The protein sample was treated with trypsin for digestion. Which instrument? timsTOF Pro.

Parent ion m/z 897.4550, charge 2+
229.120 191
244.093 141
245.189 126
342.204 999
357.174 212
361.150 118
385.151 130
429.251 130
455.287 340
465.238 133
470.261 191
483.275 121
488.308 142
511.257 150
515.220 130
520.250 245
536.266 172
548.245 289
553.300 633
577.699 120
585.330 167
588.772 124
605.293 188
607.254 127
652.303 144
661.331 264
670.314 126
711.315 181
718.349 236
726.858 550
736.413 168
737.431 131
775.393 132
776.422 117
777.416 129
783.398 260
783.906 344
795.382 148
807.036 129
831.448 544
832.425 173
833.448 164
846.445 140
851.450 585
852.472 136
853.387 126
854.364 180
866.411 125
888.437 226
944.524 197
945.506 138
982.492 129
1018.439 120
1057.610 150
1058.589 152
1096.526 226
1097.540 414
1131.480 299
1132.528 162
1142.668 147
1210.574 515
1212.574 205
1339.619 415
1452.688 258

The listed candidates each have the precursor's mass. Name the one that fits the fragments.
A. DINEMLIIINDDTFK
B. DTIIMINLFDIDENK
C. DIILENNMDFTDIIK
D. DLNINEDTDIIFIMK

Choice C (DIILENNMDFTDIIK). b and y ions matched: 2 for A, 0 for B, 14 for C and 2 for D.

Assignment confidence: high
Assigned peaks:
ion	m/z
b2	229.120
b3	342.204
int. LEN	357.174
b4	455.287
int. ILEN	470.261
y4	488.308
y11(2+)	670.314
y12-17(2+)	718.349
y12(2+)	726.858
y6	736.413
y13(2+)	783.398
y13(2+)+i	783.906
b7-17	795.382
y7-18	833.448
y7	851.450
precursor-18(2+)	888.437
y8	982.492
y9	1096.526
y10	1210.574
y11	1339.619
y12	1452.688